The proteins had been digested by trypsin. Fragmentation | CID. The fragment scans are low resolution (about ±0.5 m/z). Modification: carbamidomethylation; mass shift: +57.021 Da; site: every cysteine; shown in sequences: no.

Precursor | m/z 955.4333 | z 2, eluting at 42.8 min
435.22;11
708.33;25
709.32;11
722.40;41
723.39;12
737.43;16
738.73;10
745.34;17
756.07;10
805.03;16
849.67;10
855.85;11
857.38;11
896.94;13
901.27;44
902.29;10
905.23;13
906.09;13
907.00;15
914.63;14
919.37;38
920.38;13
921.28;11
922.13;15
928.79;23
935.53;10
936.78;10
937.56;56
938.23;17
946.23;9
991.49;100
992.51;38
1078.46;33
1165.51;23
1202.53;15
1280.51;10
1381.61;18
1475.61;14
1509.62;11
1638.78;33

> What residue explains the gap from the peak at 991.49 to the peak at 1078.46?
Between the peaks lies a gap of 86.97, matching serine (S), for which the residue mass is 87.03.

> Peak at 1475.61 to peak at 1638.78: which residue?
Here the gap is 163.17, a match for tyrosine (Y) with its residue mass of 163.06.

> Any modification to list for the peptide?
No modification to report.

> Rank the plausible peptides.
VSDVQTDSSPGECIYPR [near certain]

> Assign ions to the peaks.
991.49,y(8)
992.51,y(8) 13C
919.37,b(9)
1078.46,y(9)
1638.78,b(15)
708.33,y(5)
1165.51,y(10)
1381.61,y(12)
745.34,b(7)
805.03,y(14)(2+)
1202.53,b(12)
1475.61,b(14)
906.09,y(16)(2+)
920.38,b(9) 13C
896.94,y(16)-H2O(2+)
435.22,y(3)
1509.62,y(13)
709.32,y(5) 13C
1280.51,y(11)
946.23,precursor-H2O(2+)

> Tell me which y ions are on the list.
y3, y5, y8, y9, y10, y11, y12, y13, y14 and y16.

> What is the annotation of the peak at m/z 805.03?
Ion y(14)(2+) is the peak at m/z 805.03: the last 14 residues (VQTDSSPGECIYPR), charge 2+.